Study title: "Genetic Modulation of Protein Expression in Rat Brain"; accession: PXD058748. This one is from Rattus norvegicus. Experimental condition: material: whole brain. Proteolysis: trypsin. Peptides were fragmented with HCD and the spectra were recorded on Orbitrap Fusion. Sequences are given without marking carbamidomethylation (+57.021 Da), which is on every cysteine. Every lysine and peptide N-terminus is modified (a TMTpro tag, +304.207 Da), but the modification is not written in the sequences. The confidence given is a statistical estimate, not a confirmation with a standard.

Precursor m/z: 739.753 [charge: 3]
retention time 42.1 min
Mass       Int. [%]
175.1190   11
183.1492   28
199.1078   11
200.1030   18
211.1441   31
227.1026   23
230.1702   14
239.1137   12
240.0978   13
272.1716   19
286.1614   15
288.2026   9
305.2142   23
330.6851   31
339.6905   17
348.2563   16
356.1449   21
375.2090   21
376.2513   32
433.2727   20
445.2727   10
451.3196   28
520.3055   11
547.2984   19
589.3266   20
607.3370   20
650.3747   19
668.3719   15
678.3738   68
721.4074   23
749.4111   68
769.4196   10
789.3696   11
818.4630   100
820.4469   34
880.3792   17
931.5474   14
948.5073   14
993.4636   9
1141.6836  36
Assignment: QSSAAAQQPLLPAGLAHPR
Reliability: very high
Mods: only the fixed ones
Elemental formula: C91[13C]7H162N28[15N]2O28
Monoisotopic mass: 2216.2350 Da
Share of listed intensity explained: 64%
Cleavages seen: 14 of 18
Explained peaks:
mz,ion
175.1190,y1 +R
272.1716,y2 +P
650.3747,y6
721.4074,y7 +A
818.4630,y8 +P
931.5474,y9 +L
1141.6836,y11 +PL
433.2727,b1 +Q
520.3055,b2 +S
607.3370,b3 +S
678.3738,b4 +A
749.4111,b5 +A
820.4469,b6 +A
948.5073,b7 +Q
589.3266,b3-H2O
183.1492,internal-PL-CO
200.1030,internal-AQ
211.1441,internal-PL
547.2984,internal-PAGLAH
305.2142,intact tag